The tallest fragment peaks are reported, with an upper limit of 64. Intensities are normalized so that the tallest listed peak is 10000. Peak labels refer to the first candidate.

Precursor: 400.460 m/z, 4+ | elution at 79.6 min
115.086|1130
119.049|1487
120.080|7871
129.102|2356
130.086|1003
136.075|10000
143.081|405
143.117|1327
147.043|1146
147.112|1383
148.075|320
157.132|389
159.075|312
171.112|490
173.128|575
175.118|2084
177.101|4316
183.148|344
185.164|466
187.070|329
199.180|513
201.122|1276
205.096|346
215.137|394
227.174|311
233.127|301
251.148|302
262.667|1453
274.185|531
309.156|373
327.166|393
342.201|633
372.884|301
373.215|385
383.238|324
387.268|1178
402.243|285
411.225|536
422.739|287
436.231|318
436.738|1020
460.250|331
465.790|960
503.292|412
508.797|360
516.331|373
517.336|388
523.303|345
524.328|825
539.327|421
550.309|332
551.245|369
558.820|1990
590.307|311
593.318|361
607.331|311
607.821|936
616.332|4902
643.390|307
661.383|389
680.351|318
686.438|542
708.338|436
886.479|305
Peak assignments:
y1: 175.118
y2: 274.185
y3: 387.268
y4: 524.328
y4^2: 262.667
y5: 661.383
y7^2: 465.790
y8^2: 523.303
y9^2: 558.820
y9^3: 372.884
y10^2: 616.332
y10^3: 411.225
y11^3: 460.250
y9-NH3^2: 550.309
y10-H2O^2: 607.331
y10-NH3^2: 607.821
int. DA-CO: 159.075
int. GF-CO: 177.101
int. DA: 187.070
int. GF: 205.096
int. LH: 251.148
imm(F): 120.080
imm(Y): 136.075
y9^3 isotope: 373.215
First choice: YGFDADRLHHLVR [99%]
Formula: C72H107N23O19
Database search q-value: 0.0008
Measured neutral mass: 1597.811 Da
Residues whose order the peaks leave open: Y1-G2, R7-L8

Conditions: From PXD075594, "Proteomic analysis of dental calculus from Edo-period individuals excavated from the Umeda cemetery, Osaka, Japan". Sample conditions: organism: Homo sapiens; material: dental calculus (archaeological). Protein cleavage by trypsin. MS instrument: Q Exactive Plus | fragmentation: HCD.